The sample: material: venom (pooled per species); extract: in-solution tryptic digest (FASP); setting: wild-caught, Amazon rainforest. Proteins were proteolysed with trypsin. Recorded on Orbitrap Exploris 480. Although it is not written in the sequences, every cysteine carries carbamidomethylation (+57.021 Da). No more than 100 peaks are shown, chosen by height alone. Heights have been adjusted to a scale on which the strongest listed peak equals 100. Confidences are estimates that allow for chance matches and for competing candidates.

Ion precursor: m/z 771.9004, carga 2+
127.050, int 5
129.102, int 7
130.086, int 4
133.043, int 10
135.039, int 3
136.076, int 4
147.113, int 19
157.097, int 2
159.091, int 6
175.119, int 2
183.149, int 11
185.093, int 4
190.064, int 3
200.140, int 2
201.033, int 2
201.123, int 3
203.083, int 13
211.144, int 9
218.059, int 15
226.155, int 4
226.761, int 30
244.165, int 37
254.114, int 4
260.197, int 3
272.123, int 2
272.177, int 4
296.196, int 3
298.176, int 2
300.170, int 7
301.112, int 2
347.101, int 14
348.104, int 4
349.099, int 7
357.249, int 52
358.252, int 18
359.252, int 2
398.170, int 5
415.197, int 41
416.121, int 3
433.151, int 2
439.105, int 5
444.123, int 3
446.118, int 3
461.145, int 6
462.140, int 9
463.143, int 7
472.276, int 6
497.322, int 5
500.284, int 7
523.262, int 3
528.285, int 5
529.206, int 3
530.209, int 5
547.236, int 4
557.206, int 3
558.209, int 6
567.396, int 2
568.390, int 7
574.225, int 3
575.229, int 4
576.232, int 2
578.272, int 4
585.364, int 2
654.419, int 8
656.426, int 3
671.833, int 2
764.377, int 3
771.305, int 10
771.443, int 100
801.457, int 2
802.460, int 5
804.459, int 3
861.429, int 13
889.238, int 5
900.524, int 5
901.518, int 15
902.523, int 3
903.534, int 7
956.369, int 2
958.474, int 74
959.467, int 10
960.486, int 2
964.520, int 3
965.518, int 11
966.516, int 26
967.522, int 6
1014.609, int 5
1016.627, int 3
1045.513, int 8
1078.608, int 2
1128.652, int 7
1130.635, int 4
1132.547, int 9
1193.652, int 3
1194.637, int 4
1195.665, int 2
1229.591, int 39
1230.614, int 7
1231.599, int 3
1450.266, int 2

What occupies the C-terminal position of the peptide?
R, arginine.

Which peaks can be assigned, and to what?
y1 at 175.119, y5 at 578.272, y7 at 764.377, y8 at 861.429, y9 at 958.474, y10 at 1045.513, y10^2 at 523.262, y11 at 1132.547, y12 at 1229.591, y13^2 at 671.833, b2 at 201.123, b10 at 965.518, b3-18 at 296.196, int PSS-18 at 254.114, int PSS at 272.123, int SLP at 298.176, imm C(cam) at 133.043

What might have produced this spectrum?
LSLPSSPPSVGSVCR, probability 0.99

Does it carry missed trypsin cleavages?
There are none.

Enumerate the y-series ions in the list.
y1, y5, y7, y8, y9, y10, y11, y12 and y13.

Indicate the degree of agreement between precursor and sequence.
Taking 771.9009 as the calculated m/z, the error equals -0.6 ppm.